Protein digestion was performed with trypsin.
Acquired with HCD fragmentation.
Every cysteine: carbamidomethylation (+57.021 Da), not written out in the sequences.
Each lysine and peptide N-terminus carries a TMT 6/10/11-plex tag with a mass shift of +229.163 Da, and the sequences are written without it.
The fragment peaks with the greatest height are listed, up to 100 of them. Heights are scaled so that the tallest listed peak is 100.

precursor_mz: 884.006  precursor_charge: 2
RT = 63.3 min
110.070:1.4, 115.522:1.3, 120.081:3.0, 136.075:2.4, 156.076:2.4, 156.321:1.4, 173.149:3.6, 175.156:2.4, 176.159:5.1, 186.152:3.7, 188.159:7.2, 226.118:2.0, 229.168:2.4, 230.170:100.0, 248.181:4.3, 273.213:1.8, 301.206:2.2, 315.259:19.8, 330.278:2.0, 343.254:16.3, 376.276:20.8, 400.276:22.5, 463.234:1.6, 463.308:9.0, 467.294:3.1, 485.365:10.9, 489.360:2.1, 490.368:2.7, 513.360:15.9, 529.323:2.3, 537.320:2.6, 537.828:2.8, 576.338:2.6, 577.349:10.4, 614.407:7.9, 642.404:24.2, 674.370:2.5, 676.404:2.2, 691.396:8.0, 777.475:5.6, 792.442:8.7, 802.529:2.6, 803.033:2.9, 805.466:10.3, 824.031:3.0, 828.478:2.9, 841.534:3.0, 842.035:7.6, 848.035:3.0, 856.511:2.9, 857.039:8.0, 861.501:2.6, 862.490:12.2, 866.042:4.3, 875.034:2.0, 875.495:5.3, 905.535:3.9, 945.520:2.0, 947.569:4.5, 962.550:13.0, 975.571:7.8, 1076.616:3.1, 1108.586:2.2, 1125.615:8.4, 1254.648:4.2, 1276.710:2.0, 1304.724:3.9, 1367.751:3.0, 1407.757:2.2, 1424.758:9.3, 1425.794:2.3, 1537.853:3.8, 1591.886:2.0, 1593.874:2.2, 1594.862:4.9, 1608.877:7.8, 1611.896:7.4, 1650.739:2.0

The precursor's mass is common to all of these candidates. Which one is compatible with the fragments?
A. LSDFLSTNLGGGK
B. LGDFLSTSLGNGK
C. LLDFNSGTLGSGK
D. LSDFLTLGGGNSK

The answer is LSDFLTLGGGNSK, option D. Match counts for b and y ions: 5 for A, 7 for B, 4 for C and 10 for D.

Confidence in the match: 0.99
Labelled peaks:
120.081,immonium F
230.170,tag ion
315.259,a1+
343.254,b1+
376.276,y1+
463.308,y2+
577.349,y3+
674.370,b4-H2O+
691.396,y5+
777.475,a5+
805.466,b5+
861.501,y7+
875.495,precursor-NH3++
945.520,y8-NH3+
962.550,y8+
1076.616,b8+
1424.758,y12+